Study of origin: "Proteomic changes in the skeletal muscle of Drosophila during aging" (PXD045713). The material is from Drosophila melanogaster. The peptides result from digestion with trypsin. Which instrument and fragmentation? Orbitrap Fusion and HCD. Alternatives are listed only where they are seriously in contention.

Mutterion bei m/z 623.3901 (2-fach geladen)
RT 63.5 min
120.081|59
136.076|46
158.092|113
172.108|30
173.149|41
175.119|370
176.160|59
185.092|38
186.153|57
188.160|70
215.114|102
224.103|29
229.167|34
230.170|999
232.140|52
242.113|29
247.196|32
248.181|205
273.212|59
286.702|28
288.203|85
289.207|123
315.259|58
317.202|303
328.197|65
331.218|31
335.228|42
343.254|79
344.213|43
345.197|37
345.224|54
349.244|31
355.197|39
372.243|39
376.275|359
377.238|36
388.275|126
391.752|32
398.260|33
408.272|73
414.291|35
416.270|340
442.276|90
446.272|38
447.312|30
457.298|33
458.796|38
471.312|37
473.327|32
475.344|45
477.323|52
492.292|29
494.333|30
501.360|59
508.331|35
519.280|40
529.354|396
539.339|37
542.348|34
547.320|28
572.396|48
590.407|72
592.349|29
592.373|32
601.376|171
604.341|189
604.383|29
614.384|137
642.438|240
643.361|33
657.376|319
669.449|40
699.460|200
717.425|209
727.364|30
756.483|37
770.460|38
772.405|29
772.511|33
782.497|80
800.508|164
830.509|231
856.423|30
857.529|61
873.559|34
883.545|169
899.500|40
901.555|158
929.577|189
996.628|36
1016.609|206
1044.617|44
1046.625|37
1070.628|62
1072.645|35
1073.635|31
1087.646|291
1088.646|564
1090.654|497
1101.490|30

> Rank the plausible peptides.
(tmt)-SVLLASASLR
Estimated probability: 0.99
Other contenders: nothing close

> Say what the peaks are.
158.092 y1-NH3, 175.119 y1, 230.170 intact tag, 288.203 y2, 289.207 a1, 317.202 b1, 388.275 a2, 398.260 b2-H2O, 416.270 b2, 446.272 y4, 501.360 a3, 529.354 b3, 604.341 y6, 614.384 precursor-H2O^2, 642.438 b4, 717.425 y7, 772.511 a6, 782.497 b6-H2O, 800.508 b6, 830.509 y8, 929.577 y9

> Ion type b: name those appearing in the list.
b1, b2, b3, b4 and b6.

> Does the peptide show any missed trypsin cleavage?
None were missed.